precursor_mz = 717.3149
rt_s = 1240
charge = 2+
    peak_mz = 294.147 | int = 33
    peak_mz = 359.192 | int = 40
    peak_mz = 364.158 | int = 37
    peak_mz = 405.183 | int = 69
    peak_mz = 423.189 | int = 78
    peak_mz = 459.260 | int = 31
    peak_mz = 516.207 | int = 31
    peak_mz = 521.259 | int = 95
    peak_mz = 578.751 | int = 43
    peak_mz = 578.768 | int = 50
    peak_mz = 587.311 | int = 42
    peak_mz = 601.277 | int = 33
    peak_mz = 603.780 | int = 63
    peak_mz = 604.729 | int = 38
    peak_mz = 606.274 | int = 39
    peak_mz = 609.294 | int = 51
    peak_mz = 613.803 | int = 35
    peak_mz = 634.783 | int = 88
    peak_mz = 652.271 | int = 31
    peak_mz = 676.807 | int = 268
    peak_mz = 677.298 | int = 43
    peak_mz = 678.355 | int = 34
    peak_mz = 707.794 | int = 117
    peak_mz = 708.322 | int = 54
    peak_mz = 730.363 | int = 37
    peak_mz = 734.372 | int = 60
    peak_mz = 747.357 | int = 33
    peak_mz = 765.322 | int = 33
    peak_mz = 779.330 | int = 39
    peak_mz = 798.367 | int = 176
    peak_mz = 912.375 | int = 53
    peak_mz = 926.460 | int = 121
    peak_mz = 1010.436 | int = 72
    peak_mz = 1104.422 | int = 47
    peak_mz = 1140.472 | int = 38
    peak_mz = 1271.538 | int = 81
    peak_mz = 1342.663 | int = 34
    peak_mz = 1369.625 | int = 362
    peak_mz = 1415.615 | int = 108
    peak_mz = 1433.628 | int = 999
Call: YDDNKFEVEM(ox)K
Confidence in the match: 99%
Calculated monoisotopic mass: 1432.6180 Da; Share of listed intensity explained: 45%; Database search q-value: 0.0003; Residues the ladder does not order: Y1-N4, F6-E7, M10-K11
Assignments: precursor = 1433.63; y6 = 798.37; y7 = 926.46; y3 = 423.19; y3-H2O = 405.18; y6-CH4SO = 734.37; b7 = 912.38; y3-CH4SO = 359.19; b9 = 1140.47; b6-H2O = 765.32; y2 = 294.15

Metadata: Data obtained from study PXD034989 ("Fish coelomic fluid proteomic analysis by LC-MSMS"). Enzymatic digestion was performed using trypsin. Tandem mass spectra were obtained on timsTOF Pro.